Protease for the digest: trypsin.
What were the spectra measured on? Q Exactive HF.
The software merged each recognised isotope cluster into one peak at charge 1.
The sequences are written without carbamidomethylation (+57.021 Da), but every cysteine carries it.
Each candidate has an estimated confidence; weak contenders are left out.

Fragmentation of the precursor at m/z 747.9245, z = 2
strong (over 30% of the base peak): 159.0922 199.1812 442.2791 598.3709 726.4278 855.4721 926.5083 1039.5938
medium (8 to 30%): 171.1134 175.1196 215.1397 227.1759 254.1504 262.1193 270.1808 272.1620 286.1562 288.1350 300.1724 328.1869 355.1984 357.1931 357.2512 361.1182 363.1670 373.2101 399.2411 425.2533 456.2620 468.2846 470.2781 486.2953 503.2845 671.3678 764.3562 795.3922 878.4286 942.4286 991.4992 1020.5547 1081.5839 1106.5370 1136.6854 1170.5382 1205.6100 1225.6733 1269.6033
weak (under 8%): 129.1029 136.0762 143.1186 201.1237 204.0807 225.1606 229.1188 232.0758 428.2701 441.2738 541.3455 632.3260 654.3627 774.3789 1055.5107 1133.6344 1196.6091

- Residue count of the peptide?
  14 residues long.

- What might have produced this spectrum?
  VAVWLAEQGVPAVR
Estimated confidence: high, 99%

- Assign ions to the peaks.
  143.1186 [a2], 159.0922 [immonium W], 171.1134 [b2], 175.1196 [y1], 254.1504 [int GVP], 270.1808 [b3], 286.1562 [int VW], 300.1724 [int WL], 357.1931 [int AVW], 399.2411 [int VWL], 425.2533 [y4-NH3], 428.2701 [a4], 442.2791 [y4], 456.2620 [b4], 470.2781 [int AVWL], 541.3455 [y5], 598.3709 [y6], 654.3627 [y12-NH3^2+], 726.4278 [y7], 855.4721 [y8], 926.5083 [y9], 1039.5938 [y10], 1225.6733 [y11]

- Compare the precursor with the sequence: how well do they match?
  Calculation gives m/z 747.9250, hence an error of -0.7 ppm.

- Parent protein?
  Phosphotransferase enzyme family protein (SRIMR7_08490, A0ABY3YVW7), residues 68 to 81.